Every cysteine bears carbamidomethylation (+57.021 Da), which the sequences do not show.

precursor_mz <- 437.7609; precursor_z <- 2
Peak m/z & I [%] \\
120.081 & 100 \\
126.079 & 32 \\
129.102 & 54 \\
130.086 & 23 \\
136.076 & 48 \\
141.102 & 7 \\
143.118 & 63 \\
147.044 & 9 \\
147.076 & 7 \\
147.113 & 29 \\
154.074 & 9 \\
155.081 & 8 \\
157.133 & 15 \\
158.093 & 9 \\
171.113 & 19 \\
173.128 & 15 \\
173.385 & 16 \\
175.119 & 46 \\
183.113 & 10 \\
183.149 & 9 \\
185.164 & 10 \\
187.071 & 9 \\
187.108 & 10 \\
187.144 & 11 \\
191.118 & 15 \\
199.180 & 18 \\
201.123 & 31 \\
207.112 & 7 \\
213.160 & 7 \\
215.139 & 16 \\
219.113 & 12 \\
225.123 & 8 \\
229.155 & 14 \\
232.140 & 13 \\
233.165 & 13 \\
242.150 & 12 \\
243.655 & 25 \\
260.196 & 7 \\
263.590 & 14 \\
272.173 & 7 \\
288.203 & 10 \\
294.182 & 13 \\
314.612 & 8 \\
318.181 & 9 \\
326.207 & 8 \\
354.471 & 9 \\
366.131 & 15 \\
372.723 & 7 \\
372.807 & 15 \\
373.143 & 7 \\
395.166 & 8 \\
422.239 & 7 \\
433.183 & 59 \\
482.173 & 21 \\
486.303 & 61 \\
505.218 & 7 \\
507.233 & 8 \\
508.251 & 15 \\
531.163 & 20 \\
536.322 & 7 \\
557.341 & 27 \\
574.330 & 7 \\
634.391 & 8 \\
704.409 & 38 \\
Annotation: 175.12 [y1 +R], 288.20 [y2 +L], 486.30 [y4 +PT], 243.66 [y4++], 557.34 [y5 +A], 704.41 [y6 +F], 171.11 [b2 +GI], 318.18 [b3 +F], 158.09 [y1-NH3], 143.12 [a2], 120.08 [imm F]
Candidate peptides:
1. GIFAPTLR [95%]
Mods: none
Molecular formula: C41H67N11O10
Theoretical neutral mass: 873.5072 Da
Share of listed intensity explained: 35%

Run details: The sample: organism: human gut microbiota; material: fecal microbes (stool). The sample was digested using trypsin. The instrument in this experiment was Orbitrap Fusion; ions were fragmented by HCD.